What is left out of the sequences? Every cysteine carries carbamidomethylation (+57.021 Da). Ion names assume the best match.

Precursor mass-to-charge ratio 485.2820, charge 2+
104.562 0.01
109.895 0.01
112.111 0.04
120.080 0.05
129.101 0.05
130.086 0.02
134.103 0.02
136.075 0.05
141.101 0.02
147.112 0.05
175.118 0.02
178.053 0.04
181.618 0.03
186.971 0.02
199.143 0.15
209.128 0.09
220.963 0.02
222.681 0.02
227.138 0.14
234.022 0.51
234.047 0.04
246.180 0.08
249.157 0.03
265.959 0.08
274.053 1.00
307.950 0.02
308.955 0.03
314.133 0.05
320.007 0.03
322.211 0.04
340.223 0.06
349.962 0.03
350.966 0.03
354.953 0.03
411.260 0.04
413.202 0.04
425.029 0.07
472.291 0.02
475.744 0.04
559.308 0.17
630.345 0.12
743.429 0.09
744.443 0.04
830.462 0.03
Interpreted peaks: y1 +K = 147.11, y2 +V = 246.18, y5 +PTD = 559.31, y6 +A = 630.35, y7 +L = 743.43, y8 +S = 830.46, b2 +[Delta:H(2)C(2)]-IS = 227.14, b3 +L = 340.22, b4 +A = 411.26, y1-H2O = 129.10, y1-NH3 = 130.09, b2-H2O = 209.13, b3-H2O = 322.21, a1 = 112.11, a2 = 199.14, internal PTD = 314.13, internal PTDV = 413.20
What it could be:
1. [Delta:H(2)C(2)]-ISLAPTDVK - high, 85%
2. something else - very low, 15%
Calculated mass: 968.5542 Da
Share of listed intensity explained: 35%
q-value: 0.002
Source protein: Ataxin-2-like protein (ATXN2L, Q8WWM7)
Residues: 499-507
Species: Homo sapiens
Neutral mass: 968.549 Da
Order not fixed by the main ion series: P5-D7

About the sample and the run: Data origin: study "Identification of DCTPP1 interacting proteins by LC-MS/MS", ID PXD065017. The sample material stems from Homo sapiens. Anti-HA immunoprecipitation from cell lysates with Dynabeads A, SDS-PAGE, in-gel reduction, alkylation and trypsin digestion, C18 StageTip cleanup; nanoLC-MS/MS on Orbitrap, data-dependent HCD, label-free quantification with MaxQuant. Conditions of this sample: strain: HTR-8/SVneo; material: cell lysate; treatment: anti-HA immunoprecipitation; extract: anti-HA immunoprecipitate, in-gel tryptic digest. Digestion: trypsin. Instrument: Orbitrap Eclipse. Peaks come from MaxQuant's processed lists, in which most multiply charged fragments are given as 1+.